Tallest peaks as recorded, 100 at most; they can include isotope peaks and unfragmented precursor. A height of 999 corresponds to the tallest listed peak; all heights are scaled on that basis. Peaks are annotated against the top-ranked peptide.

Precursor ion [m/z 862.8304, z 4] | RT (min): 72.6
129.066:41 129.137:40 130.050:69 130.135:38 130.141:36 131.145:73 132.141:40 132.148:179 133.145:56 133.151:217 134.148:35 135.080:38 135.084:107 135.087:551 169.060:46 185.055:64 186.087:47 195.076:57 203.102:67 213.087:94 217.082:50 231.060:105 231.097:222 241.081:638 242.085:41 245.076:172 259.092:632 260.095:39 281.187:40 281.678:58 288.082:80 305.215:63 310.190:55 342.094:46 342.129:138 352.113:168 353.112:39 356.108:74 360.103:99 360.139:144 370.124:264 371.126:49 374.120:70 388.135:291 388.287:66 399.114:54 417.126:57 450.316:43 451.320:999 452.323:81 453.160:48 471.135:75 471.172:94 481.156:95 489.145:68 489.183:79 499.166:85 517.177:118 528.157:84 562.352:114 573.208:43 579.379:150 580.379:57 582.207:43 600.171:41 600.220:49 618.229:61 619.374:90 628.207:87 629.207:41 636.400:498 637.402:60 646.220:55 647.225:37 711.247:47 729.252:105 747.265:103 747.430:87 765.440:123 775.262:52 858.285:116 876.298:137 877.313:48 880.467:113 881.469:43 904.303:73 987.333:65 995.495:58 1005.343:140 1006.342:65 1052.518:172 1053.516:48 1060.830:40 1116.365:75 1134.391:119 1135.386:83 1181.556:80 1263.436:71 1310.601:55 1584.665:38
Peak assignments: 451.32 [y1]; 241.08 [int. EE-H2O]; 259.09 [int. EE]; 636.40 [y3]; 388.14 [int. EEE]; 370.12 [int. EEE-H2O]; 231.10 [b2]; 133.15 [reporter ion]; 132.15 [reporter ion]; 245.08 [int. ED]; 1052.52 [y7]; 579.38 [y2]; 360.14 [b3]; 1005.34 [b8]; 342.13 [b3-H2O]; 876.30 [b7]; 765.44 [y4]; 1134.39 [b9]; 517.18 [int. EEEE]; 562.35 [y2-NH3]; 880.47 [y5]; 729.25 [b6-H2O]; 231.06 [int. DD]; 747.27 [b6]; 360.10 [int. EDD]; 471.17 [b4-H2O]; 213.09 [b2-H2O]; 619.37 [y3-NH3]; 747.43 [y4-H2O]; 1135.39 [b9 isotope]; 452.32 [y1 isotope]; 1181.56 [y8]; 288.08 [int. GDD]; 489.18 [b4]; 356.11 [int. EED-H2O]; 131.15 [reporter ion]; 1263.44 [b10]; 374.12 [int. EED]; 489.15 [int. EEDD]; 203.10 [a2]; 1006.34 [b8 isotope]; 987.33 [b8-H2O]; 305.22 [cleaved tag]; 618.23 [b5]; 637.40 [y3 isotope]; 995.50 [y6]; 281.68 [y2-NH3++]; 417.13 [int. EGDD]; 580.38 [y2 isotope]; 133.15 [reporter ion]; 310.19 [y3-NH3++]; 1310.60 [y9]; 217.08 [int. ED-CO]; 371.13 [int. EEE-H2O isotope]; 600.22 [b5-H2O]; 1053.52 [y7 isotope]; 186.09 [int. GQ]; 342.09 [int. EDD-H2O]; 881.47 [y5 isotope]; 242.09 [int. EE-H2O isotope]; 129.14 [reporter ion]; 132.14 [reporter ion]; 260.10 [int. EE isotope]; 130.14 [reporter ion]; 130.14 [reporter ion]; 134.15 [reporter ion]
ID: TEEEEEEEEEEEEDDEEEEGDDEGQK(tmtpro), probability 99%
Modifications: a TMTpro tag on K26
Calculated mass: 3447.2937 Da
Error: -0.4 ppm
Intensity explained: 77%
Protein match: Apoptotic chromatin condensation inducer in the nucleus (ACIN1, Q9UKV3)
Precursor neutral mass: 3447.292 Da

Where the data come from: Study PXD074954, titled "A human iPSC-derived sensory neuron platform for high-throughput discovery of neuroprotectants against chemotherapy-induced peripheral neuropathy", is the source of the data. The sample material stems from Homo sapiens. Sample conditions: run type: fraction series; extract: Fe-NTA phosphopeptide enrichment; fraction: 1. Digested with trypsin. Acquisition details: instrument Orbitrap Ascend, fragmentation HCD.